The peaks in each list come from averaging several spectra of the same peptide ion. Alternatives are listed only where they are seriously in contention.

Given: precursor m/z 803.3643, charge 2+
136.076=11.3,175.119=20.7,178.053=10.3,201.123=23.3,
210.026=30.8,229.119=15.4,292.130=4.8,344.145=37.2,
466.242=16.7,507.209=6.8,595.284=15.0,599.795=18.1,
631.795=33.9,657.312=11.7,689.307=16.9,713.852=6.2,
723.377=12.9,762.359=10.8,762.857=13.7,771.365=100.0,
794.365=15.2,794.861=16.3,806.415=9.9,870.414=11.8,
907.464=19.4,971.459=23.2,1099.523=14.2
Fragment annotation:
- prec-CH4SO++, 771.365
- b3+, 344.145
- y9++, 631.795
- a2+, 201.123
- y7+, 971.459
- y1+, 175.119
- y7-CH4SO+, 907.464
- y9-CH4SO++, 599.795
- y10++, 689.307
- y3+, 466.242
- prec-H2O++ isotope, 794.861
- b2+, 229.119
- prec-H2O++, 794.365
- y4+, 595.284
- y8+, 1099.523
- y5+, 723.377
- y6+, 870.414
- y10-CH4SO++, 657.312
- immonium Y, 136.076
- y6-CH4SO+, 806.415
- b4+, 507.209
- int(YQ), 292.130
First choice: DLDYQTM[Oxidation]KEYQR
Confidence: near certain
Modified residues: oxidation on M7 | Calculated monoisotopic mass: 1604.7141 Da | Share of listed intensity explained: 86% | Bond coverage: 9 of 11 | Stretches of unproven order: D1-L2, Y10-Q11

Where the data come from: Species: Escherichia coli. The technique used to fragment the peptides was HCD.